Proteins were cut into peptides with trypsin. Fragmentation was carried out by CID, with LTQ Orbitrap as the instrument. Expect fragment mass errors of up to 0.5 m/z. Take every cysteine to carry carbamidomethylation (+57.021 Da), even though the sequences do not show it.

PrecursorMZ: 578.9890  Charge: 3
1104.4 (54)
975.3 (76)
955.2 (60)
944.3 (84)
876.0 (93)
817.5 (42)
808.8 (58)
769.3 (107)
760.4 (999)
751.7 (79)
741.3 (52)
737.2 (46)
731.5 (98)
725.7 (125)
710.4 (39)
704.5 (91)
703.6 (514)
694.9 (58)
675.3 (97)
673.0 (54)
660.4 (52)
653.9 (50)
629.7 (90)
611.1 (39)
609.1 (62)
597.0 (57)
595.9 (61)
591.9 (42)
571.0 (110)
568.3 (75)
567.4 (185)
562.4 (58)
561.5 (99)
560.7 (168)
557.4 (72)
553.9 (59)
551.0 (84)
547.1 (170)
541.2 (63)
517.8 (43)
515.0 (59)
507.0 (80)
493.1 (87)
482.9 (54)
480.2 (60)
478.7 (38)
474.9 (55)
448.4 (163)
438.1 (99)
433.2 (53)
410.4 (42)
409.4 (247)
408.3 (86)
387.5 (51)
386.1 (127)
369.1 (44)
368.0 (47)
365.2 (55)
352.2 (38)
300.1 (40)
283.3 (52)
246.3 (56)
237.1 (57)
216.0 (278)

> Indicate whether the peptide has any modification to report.
Negative.

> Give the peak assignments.
  409.4 y7++
  438.1 y8++ +G
  675.3 y12++
  703.6 y13++ +G
  216.0 b2 +TN
  386.1 b4 +IG
  760.4 b7 or y14++

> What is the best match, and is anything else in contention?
{"TNIGNIFTGIKDGKEK": 0.99}

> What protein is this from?
Carboxynorspermidine dehydrogenase (C8U37_12522, A0A2T5IAU4), residues 309 to 324.

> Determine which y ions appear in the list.
y7, y8, y12 and y13.

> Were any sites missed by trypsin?
Total missed: 2 (after K11 and K14).